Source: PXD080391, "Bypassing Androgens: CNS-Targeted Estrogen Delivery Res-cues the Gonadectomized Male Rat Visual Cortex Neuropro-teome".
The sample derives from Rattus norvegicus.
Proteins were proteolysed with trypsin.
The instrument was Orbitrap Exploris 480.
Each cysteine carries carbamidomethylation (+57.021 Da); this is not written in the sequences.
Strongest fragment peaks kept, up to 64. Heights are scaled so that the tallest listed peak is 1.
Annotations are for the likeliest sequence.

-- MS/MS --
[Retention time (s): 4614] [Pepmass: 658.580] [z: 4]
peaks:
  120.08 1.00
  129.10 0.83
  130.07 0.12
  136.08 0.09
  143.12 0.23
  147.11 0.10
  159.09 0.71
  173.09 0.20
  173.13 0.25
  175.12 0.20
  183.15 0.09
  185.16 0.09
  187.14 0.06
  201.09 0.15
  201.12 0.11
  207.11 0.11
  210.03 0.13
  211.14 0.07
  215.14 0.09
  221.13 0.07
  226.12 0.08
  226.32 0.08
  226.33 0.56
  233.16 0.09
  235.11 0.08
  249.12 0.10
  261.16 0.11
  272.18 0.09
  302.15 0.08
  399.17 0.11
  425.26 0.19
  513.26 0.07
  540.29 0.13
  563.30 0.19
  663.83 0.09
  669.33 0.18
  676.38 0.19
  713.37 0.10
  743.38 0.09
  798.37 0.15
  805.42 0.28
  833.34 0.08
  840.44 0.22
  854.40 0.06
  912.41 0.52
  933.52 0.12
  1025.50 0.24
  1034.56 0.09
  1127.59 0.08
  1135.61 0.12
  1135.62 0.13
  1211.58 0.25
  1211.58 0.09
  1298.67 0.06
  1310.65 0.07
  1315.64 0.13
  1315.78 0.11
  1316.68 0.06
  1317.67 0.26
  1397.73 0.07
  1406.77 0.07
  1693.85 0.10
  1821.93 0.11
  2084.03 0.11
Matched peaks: 175.12: y1 +R, 563.30: y5, 676.38: y6 +L, 805.42: y7 +E, 933.52: y8 +K, 1034.56: y9 +T, 1135.61: y10 +T, 1406.77: y13 +GTI, 1693.85: y16 +DGD, 1821.93: y17 +K, 2084.03: y19 +FD, 201.09: b2 +EA, 173.09: a2, 120.08: imm F
Best hit: EAFSLFDKDGDGTITTKELGTVMR, 99%
Molecular formula: C114H183N29O40S | Calculated mass: 2630.2898 Da | Bonds covered: 12 of 23 | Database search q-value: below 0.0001 | Neutral mass: 2630.291 Da | Order taken from the database: E1-A2, F3-L5, F6-D7, D9-D11, G12-I14, G20-M23